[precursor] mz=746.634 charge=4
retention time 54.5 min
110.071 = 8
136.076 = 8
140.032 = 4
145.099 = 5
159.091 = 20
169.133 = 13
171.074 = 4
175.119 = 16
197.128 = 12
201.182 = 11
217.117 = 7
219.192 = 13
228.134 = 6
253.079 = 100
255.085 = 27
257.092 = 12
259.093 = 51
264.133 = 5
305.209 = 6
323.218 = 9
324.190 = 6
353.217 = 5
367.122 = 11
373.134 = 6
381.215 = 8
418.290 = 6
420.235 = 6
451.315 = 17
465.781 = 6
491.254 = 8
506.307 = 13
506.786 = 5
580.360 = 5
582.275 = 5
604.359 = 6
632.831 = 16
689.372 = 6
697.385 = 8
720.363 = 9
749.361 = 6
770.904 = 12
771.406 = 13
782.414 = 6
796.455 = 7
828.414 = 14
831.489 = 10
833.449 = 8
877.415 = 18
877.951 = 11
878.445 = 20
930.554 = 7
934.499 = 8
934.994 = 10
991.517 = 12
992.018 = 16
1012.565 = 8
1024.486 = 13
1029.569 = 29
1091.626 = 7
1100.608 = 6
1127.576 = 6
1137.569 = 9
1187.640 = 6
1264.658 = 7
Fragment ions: 175.119 = y1; 491.254 = y5; 720.363 = y7; 833.449 = y8; 1029.569 = y10; 1100.608 = y11; 420.235 = b1; 749.361 = b4; 877.415 = b5; 1024.486 = b6; 1137.569 = b7; 159.091 = imm(W)
Interpretation: [iTRAQ8plex]-DVDDQFLWGSGLM[Oxidation]VAPVITQGATSR (90%)
Modifications: an iTRAQ 8-plex tag on the N-terminus and oxidation on M13; Monoisotopic mass: 2982.5064 Da; Matched intensity: 20%; Cleavages seen: 11 of 24; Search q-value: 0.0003; Protein: Alpha glucosidase (glu, Q9NFY8); Protein positions: 716-740; Protein's organism: Penaeus vannamei
Likely interfering peptide: [iTRAQ8plex]-EAVLNVLTPVLSDEK[iTRAQ8plex], charge 3, m/z 745.77; its peaks: 451.315 = y1; 580.360 = y2; 604.359 = b3; 782.414 = y4; 831.489 = b5; 930.554 = b6; 1091.626 = y7

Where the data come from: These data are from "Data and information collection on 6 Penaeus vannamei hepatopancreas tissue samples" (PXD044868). Species sampled: Penaeus vannamei. The peptides result from digestion with trypsin. Which instrument? Q Exactive HF.